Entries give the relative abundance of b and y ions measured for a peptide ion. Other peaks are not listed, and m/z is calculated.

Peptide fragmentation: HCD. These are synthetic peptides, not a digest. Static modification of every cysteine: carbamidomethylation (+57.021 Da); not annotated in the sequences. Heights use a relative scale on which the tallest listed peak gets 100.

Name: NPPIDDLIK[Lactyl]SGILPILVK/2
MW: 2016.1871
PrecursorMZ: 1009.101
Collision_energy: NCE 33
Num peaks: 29
147.1128 36 y1
212.1030 23 b2
246.1812 33 y2
309.1557 24 b3
359.2653 39 y3
422.2398 15 b4
472.3493 4 y4
537.2667 9 b5
569.4021 100 y5
652.2937 4 b6
668.3614 4 b12²⁺
682.4861 24 y6
765.3777 6 b7
795.5703 4 y7
852.5917 19 y8
878.4618 12 b8
939.6237 30 y9
952.0793 12 y17²⁺
1078.5779 7 b9
1139.7399 35 y10
1222.6313 12 b11
1252.8239 13 y11
1335.7155 13 b12
1365.9080 6 y12
1448.7996 4 b13
1480.9349 4 y13
1595.9618 5 y14
1709.0459 2 y15
1806.0986 5 y16

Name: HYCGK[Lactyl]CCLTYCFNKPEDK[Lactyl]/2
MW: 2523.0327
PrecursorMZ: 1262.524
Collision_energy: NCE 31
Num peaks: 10
110.0706 15 immonium H
219.1339 6 y1
301.1295 9 b2
334.1609 12 y2
560.2562 100 y4
688.3512 39 y5
802.3941 16 y6
949.4625 10 y7
1252.4907 16 b9
1272.5565 11 y9

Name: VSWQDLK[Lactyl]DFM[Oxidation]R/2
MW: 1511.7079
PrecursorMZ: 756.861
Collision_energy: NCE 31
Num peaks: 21
175.1190 39 y1
322.1544 20 y2
373.1870 2 b3
392.6866 4 y5²⁺
449.2286 1 y6²⁺
465.2400 1 b7²⁺
469.2228 23 y3
501.2456 10 b4
570.7713 2 y8²⁺
584.2497 57 y4
616.2725 10 b5
663.8110 3 y9²⁺
707.3270 4 y10²⁺
729.3566 2 b6
784.3658 60 y5
897.4499 23 y6
1012.4768 100 y7
1140.5354 39 y8
1326.6147 5 y9
1338.6035 1 b10
1413.6467 7 y10

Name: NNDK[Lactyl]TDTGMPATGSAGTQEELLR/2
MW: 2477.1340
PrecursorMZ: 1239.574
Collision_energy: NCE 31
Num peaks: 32
175.1190 14 y1
229.0931 14 b2
288.2030 5 y2
344.1201 11 b3
401.2871 4 y3
530.3297 3 y4
544.2361 20 b4
645.2839 6 b5
659.3723 5 y5
715.3677 59 y14²⁺
760.3108 13 b6
787.4308 3 y6
861.3585 6 b7
888.4785 2 y7
918.3799 10 b8
945.5000 10 y8
1016.5371 8 y9
1049.4204 13 b9
1068.0178 2 y20²⁺
1103.5691 5 y10
1146.4731 1 b10
1152.5184 2 b22²⁺
1160.5906 21 y11
1217.5103 1 b11
1261.6383 3 y12
1332.6754 2 y13
1429.7281 100 y14
1560.7687 3 y15
1617.7900 12 y16
1718.8378 2 y17
1833.8647 2 y18
1934.9124 2 y19

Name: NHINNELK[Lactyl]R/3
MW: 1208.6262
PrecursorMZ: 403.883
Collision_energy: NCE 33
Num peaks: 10
175.1190 84 y1
244.6632 2 y3²⁺
252.1091 62 b2
365.1932 34 b3
375.2350 100 y2
479.2361 23 b4
488.3191 68 y3
593.2791 13 b5
617.3617 7 y4
722.3217 6 b6

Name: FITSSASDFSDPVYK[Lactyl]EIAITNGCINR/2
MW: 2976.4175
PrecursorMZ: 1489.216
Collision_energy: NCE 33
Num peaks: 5
175.1190 100 y1
261.1598 60 b2
289.1619 41 y2
362.2074 64 b3
402.2459 39 y3

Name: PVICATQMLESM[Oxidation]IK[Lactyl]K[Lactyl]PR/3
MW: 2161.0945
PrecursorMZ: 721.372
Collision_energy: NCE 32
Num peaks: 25
175.1190 34 y1
197.1284 21 b2
272.1717 100 y2
310.2125 7 b3
336.7056 6 y4²⁺
393.2476 9 y5²⁺
466.7653 3 y6²⁺
470.2432 1 b4
472.2878 54 y3
510.2813 2 y7²⁺
541.2811 5 b5
574.8026 1 y8²⁺
631.3447 3 y9²⁺
672.4039 66 y4
696.8649 1 y10²⁺
785.4880 28 y5
845.9142 1 b14²⁺
932.5234 5 y6
945.9723 1 b15²⁺
1019.5554 25 y7
1033.0282 4 y16²⁺
1148.5980 13 y8
1230.5857 1 b11
1261.6820 4 y9
1392.7225 1 y10

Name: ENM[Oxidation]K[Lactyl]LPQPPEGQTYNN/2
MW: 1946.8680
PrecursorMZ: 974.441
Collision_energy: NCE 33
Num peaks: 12
133.0608 2 y1
244.0928 7 b2
247.1037 10 y2
391.1282 16 b3
410.1670 2 y3
591.2443 19 b4
696.2947 2 y6
704.3284 18 b5
922.3901 7 y8
929.4397 4 b7
1019.4429 100 y9
1244.5542 7 y11

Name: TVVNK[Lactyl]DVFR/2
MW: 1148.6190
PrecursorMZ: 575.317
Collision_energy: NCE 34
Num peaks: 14
175.1190 11 y1
201.1234 41 b2
300.1918 3 b3
322.1874 7 y2
368.7030 1 y5²⁺
414.2347 3 b4
421.2558 15 y3
425.7245 4 y6²⁺
475.2587 2 y7²⁺
536.2827 16 y4
736.3988 18 y5
850.4418 59 y6
949.5101 100 y7
1048.5786 2 y8

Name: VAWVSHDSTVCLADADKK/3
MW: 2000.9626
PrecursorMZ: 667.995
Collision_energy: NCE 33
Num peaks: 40
147.1128 16 y1
171.1128 39 b2
275.2078 72 y2
324.1716 7 y6²⁺
357.1921 27 b3
380.7136 5 y7²⁺
390.2347 15 y3
441.7089 2 b8²⁺
456.2605 4 b4
460.7289 14 y8²⁺
461.2718 41 y4
492.2327 3 b9²⁺
510.2632 4 y9²⁺
541.7669 3 b10²⁺
543.2925 2 b5
576.2988 47 y5
604.3030 2 y11²⁺
621.7822 2 b11²⁺
647.3359 100 y6
661.8165 2 y12²⁺
680.3515 5 b6
730.3459 28 y13²⁺
760.4199 69 y7
773.8619 48 y14²⁺
795.3784 14 b7
823.3961 24 y15²⁺
864.3883 4 b16²⁺
882.4105 12 b8
916.4358 42 y16²⁺
920.4506 90 y8
951.9543 21 y17²⁺
983.4581 44 b9
1019.5190 16 y9
1082.5265 23 b10
1120.5667 9 y10
1207.5988 19 y11
1242.5571 14 b11
1322.6256 25 y12
1459.6846 5 y13
1546.7166 8 y14

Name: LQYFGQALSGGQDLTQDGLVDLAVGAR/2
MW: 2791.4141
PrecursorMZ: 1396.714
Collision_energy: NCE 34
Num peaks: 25
175.1190 35 y1
242.1499 69 b2
246.1561 6 y2
303.1775 53 y3
402.2459 35 y4
405.2133 29 b3
473.2831 42 y5
552.2817 6 b4
586.3671 84 y6
609.3031 7 b5
701.3940 46 y7
800.4625 26 y8
808.3988 17 b7
913.5466 7 y9
970.5680 100 y10
1085.5950 28 y11
1213.6536 23 y12
1314.7012 37 y13
1427.7853 24 y14
1542.8123 17 y15
1670.8708 6 y16
1727.8922 11 y17
1784.9137 26 y18
1871.9458 33 y19
1985.0298 11 y20